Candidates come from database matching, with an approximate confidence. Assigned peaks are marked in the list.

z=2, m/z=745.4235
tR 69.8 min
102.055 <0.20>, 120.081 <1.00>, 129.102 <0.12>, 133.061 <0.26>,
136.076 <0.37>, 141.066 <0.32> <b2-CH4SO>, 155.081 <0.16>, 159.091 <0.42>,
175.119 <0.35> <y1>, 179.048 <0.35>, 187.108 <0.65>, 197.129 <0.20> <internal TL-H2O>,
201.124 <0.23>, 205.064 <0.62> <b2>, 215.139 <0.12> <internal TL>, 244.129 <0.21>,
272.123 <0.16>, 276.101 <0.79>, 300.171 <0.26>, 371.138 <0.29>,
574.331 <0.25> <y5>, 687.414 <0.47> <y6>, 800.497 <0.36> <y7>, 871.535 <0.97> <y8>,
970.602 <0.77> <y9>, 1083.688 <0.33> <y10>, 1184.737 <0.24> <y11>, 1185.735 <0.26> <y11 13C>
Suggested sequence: M[Oxidation]GTTLVAILLQGTR
Chance of being right: 0.99
Error: -0.6 ppm
Explained intensity: 49%
Bonds covered: 9 of 13
Measured neutral mass: 1488.832 Da
Residues the ladder does not order: M1-G2, L10-T13

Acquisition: The sample was taken from Synechococcus elongatus PCC 7942 = FACHB-805. Isolated thylakoid membranes digested in-solution with trypsin (Rapigest, ammonium bicarbonate), C18 StageTip desalting; nanoLC-MS/MS on a Q Exactive in data-dependent top-10 mode; label-free quantification in Progenesis QI. Recorded for this sample: strain: PCC 7942; material: isolated thylakoid membranes; genotype: wild type; medium: BG11; treatment: growth light (40 µmol photons m-2 s-1); time: 14 days. The proteins were cleaved with trypsin. The mass spectrometer used for acquisition was Q Exactive.